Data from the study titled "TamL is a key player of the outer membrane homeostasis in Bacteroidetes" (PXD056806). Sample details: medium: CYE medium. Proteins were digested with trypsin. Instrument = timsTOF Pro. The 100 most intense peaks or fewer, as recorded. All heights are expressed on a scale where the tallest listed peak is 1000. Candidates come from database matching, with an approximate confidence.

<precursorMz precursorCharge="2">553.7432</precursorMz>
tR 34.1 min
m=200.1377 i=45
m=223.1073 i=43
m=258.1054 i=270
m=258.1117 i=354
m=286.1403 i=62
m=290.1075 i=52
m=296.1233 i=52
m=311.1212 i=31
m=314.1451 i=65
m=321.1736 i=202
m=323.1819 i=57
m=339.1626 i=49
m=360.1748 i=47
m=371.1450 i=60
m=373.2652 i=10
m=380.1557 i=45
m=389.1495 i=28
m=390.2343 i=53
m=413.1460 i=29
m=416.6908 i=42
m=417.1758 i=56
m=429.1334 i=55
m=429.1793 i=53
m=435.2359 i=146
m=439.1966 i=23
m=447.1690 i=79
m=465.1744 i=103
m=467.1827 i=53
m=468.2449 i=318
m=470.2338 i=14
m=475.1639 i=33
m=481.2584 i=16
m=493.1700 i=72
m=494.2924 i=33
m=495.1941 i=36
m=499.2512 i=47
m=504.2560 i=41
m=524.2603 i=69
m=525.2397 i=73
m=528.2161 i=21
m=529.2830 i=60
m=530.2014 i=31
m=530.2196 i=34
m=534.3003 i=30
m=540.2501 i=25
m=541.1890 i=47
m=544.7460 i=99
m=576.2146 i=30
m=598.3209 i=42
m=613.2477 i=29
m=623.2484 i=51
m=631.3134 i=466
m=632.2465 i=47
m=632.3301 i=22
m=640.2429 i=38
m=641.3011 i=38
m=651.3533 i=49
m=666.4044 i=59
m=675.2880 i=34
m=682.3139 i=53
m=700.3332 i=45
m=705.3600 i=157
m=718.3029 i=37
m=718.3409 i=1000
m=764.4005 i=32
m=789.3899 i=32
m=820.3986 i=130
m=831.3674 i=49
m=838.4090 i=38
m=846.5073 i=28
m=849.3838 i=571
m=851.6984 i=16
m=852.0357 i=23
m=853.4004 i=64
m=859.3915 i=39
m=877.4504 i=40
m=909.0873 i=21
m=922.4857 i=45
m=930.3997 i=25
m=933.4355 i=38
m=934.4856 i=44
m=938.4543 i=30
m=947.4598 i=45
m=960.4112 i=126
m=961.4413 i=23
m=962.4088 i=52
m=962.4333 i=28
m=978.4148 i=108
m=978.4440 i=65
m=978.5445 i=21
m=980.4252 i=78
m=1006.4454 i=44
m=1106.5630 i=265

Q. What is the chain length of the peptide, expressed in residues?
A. 10 amino acid residues.

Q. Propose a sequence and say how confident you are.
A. GAEMSYFSSK
Certainty: high

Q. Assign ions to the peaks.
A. [(258.1054, "b3"), (321.1736, "y3"), (371.1450, "b4-H2O"), (389.1495, "b4"), (468.2449, "y4"), (525.2397, "y9(2+)"), (544.7460, "precursor-H2O(2+)"), (631.3134, "y5"), (700.3332, "y6-H2O"), (718.3409, "y6"), (831.3674, "y7-H2O"), (849.3838, "y7"), (960.4112, "y8-H2O"), (978.4148, "y8")]

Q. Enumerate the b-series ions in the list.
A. b3 and b4.

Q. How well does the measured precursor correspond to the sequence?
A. Since the calculated m/z is 553.7448, the error works out to -2.9 ppm.

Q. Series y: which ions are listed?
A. y3, y4, y5, y6, y7, y8 and y9.